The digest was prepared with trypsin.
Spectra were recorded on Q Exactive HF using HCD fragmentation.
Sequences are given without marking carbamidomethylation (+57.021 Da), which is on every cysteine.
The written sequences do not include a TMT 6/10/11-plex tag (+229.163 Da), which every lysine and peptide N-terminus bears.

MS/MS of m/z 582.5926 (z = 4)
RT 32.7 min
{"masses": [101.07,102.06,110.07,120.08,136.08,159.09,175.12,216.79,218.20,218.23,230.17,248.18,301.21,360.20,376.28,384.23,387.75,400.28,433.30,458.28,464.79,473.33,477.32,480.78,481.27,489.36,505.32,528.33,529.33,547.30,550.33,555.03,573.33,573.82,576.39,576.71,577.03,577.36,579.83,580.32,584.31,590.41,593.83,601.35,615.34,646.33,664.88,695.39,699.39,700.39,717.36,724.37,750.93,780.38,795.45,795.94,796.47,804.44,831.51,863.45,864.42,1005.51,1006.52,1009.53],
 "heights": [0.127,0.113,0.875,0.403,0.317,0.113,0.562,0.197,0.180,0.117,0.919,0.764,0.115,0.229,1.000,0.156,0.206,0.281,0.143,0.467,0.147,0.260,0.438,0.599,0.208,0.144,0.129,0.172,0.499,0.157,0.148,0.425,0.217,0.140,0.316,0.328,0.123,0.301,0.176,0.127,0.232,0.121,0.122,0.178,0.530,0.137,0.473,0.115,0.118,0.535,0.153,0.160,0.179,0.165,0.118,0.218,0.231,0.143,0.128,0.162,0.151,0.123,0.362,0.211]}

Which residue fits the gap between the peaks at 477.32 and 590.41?
A difference of 113.09 is observed; it matches leucine or isoleucine (L/I), residue mass 113.08.

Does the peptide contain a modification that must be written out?
No, none to report.

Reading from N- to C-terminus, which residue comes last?
K, that is, lysine.

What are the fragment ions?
{"102.06": "immonium E", "230.17": "intact tag", "376.28": "y1+", "387.75": "y5++", "464.79": "y7++", "477.32": "y2+", "480.78": "b4++", "579.83": "b6++", "590.41": "y3+", "615.34": "b7++", "664.88": "b8++", "699.39": "KEDP internal", "700.39": "b9++", "831.51": "y6+"}

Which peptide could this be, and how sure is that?
EKEDPTAVAPGPSLTK (very high, 99%)

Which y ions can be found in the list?
y1, y2, y3, y5, y6 and y7.

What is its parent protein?
LIM and calponin homology domains 1 (Limch1, A0A8I5XVC5), residues 1025 to 1040.

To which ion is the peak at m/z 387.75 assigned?
The annotation at m/z 387.75 is y5++, which stands for the last 5 residues (PSLTK), charge 2+.